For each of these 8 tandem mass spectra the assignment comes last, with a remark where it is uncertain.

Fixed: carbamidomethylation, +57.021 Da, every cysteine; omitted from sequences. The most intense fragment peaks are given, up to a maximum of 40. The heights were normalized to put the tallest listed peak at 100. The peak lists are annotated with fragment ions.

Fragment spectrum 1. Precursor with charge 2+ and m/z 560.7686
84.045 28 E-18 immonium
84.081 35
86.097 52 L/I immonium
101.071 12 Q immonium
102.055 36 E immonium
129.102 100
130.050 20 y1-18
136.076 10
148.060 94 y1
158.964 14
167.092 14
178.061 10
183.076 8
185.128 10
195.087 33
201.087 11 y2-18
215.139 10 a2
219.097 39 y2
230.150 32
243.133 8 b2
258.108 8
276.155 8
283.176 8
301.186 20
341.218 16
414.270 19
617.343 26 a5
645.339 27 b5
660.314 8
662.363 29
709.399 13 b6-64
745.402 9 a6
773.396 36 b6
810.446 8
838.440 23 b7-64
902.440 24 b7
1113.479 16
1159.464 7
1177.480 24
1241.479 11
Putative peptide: IERM(ox)VQEAE [confident, 99%]
Observed mass: 1119.523 Da

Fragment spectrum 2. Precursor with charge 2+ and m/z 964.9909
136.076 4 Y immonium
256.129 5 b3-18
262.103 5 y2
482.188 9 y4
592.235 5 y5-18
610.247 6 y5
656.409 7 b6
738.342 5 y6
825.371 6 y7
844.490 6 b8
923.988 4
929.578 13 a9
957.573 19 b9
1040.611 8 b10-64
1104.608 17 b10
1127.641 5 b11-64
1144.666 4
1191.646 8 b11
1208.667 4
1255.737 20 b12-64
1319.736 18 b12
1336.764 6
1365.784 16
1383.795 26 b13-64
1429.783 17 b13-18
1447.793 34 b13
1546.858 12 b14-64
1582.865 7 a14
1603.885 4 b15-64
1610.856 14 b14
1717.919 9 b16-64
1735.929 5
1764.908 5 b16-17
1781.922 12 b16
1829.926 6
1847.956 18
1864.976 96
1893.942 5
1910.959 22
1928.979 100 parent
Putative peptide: VSSLLRTSIM(ox)SKQYGNE [confident, 99%]
Observed mass: 1927.967 Da

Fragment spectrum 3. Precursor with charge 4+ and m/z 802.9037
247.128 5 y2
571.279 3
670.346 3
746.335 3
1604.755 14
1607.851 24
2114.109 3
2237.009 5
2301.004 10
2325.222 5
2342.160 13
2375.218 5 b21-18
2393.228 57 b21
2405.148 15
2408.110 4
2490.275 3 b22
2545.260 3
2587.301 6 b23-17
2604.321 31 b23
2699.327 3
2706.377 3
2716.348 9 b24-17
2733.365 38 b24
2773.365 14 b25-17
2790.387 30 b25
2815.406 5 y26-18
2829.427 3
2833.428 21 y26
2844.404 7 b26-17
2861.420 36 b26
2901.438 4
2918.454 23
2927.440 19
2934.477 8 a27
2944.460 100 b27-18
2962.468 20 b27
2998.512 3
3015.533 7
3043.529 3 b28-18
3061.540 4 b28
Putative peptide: DLFEDGGIIRRTKRKGEGYSNPNEGATVE [fairly confident, 90%]
Observed mass: 3207.586 Da

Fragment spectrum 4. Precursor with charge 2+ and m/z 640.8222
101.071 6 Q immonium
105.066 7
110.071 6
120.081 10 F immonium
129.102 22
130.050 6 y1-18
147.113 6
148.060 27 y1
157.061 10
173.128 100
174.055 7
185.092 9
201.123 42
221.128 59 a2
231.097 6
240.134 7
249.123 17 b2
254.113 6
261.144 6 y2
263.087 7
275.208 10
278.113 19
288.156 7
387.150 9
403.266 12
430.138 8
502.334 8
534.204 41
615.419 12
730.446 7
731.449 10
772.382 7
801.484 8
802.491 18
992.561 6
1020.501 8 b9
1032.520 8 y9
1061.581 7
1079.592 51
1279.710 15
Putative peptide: TFTEGQKLDIE [fairly confident, 90%]
Observed mass: 1279.630 Da

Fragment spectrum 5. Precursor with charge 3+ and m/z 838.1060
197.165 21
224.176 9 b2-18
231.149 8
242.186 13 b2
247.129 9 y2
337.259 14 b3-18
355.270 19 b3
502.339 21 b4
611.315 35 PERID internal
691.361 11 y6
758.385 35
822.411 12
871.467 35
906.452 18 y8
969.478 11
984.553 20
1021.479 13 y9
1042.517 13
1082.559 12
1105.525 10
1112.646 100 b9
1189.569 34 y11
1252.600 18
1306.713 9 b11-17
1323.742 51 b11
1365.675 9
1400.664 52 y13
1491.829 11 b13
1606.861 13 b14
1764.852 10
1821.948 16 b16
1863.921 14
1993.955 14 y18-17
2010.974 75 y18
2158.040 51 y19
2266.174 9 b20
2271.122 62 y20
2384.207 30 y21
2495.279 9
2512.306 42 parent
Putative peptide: KLIFPERIDPNPADSQKSTQVE [fairly confident, 90%]
Observed mass: 2511.296 Da

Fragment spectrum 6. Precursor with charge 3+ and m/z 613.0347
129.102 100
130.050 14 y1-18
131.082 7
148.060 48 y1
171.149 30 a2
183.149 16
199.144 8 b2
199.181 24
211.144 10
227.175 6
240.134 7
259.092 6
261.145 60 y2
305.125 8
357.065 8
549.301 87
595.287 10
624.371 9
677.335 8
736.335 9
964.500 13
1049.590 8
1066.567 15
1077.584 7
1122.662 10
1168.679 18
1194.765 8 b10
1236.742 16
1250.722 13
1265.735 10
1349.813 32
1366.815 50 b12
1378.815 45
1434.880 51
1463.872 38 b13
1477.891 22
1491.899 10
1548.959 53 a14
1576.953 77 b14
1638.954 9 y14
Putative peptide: VVKQTQRIKIGDPLLE [fairly confident, 90%]
Observed mass: 1836.082 Da

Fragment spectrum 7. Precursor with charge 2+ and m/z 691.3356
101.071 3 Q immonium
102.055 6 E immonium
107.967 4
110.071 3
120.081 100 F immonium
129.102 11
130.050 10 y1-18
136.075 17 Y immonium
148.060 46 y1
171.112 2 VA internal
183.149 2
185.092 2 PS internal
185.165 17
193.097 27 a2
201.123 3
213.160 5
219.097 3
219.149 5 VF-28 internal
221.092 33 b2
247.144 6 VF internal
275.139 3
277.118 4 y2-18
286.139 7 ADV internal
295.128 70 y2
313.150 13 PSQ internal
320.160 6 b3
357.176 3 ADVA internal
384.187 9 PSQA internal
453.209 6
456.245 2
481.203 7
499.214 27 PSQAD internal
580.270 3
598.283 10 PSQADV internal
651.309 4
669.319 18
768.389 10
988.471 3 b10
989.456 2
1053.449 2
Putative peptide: GYVPSQADVAVFE [fairly confident, 90%]
Observed mass: 1380.657 Da

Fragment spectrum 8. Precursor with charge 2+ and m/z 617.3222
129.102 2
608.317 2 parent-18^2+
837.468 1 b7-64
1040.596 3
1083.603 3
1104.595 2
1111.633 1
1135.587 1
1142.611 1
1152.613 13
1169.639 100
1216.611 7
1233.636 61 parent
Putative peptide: RAIQRM(ox)EKGE [tentative, 60%]
Observed mass: 1232.630 Da

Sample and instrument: Sample: Homo sapiens. Affinity- and ion-exchange-purified Sgk3 was reduced, alkylated with iodoacetamide, digested with GluC in urea/ammonium bicarbonate, and desalted on C18 stagetips. Nano-LC on a C18 column with a 60 min gradient, then data-dependent HCD on a Q Exactive HF or HF-X. The sample: strain: HEK 293T cells (expression host); material: purified recombinant Sgk3 protein; extract: GluC digest. Digestion of the proteins employed Glu-C. Multiply charged fragments may be listed at their singly charged m/z, since the data were charge-deconvoluted.